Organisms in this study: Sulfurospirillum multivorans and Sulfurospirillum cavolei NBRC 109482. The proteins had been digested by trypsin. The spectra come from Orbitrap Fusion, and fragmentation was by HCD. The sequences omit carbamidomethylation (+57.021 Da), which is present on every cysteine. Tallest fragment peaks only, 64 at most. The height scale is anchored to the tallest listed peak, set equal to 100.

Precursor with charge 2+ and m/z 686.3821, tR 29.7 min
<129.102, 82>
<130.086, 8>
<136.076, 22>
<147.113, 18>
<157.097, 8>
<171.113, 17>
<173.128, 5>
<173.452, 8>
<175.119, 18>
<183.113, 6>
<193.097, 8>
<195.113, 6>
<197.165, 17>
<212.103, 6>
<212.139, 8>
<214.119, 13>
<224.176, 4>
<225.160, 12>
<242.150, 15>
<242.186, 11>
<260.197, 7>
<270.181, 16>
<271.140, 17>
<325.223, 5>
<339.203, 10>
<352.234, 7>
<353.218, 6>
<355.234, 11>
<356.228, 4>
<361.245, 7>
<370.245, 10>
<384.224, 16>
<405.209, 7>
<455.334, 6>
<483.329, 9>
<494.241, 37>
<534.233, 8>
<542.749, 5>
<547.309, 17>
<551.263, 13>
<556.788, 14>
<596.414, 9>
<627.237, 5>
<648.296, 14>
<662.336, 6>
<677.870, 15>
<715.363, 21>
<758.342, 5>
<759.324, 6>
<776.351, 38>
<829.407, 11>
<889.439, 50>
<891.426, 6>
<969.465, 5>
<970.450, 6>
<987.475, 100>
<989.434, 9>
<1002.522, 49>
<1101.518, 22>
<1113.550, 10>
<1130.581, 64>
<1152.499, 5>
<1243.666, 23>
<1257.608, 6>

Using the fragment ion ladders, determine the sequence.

The precursor, m/z 686.3821 with charge state 2+, has neutral mass 1370.750 Da.

y ions read from the C-terminal end; the starting point is water plus a proton (19.018):
y1 175.119: +156.101 = R
y3 405.209: +230.090 = a gap (could be E + T, or M + V, in either order)
y5 648.296: +243.087 = a gap (could be D + Q, or E + N, or G + W, in either order)
y6 776.351: +128.055 = Q
y7 889.439: +113.088 = L/I
y8 1002.522: +113.083 = L/I
y9 1130.581: +128.059 = Q
y10 1243.666: +113.085 = L/I
Remainder from the last y ion to MH+: 128.09 = K

b ions in order from the N-terminus, measured from a proton (1.007):
b2 242.186: +241.179 = a gap (could be K + L/I, in either order)
b3 370.245: +128.059 = Q
b4 483.329: +113.084 = L/I
b5 596.414: +113.085 = L/I

From these steps alone: KLQLLQ(243.087 Da)(230.090 Da)R. Each L may be isoleucine.

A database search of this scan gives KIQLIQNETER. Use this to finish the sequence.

- NE: calculated 243.086, observed 243.087
- TE: calculated 230.090, observed 230.090
Whole peptide: calculated 1370.752 Da, measured 1370.750.

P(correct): 99%
Fragment ions: 175.119 -> y1, 405.209 -> y3, 648.296 -> y5, 776.351 -> y6, 889.439 -> y7, 1002.522 -> y8, 1130.581 -> y9, 1243.666 -> y10, 242.186 -> b2, 370.245 -> b3, 483.329 -> b4, 596.414 -> b5, 758.342 -> y6-18, 759.324 -> y6-17, 1113.550 -> y9-17, 556.788 -> y9-18(2+), 224.176 -> b2-18, 225.160 -> b2-17, 352.234 -> b3-18, 353.218 -> b3-17, 455.334 -> a4, 677.870 -> parent-17(2+), 355.234 -> int. IQL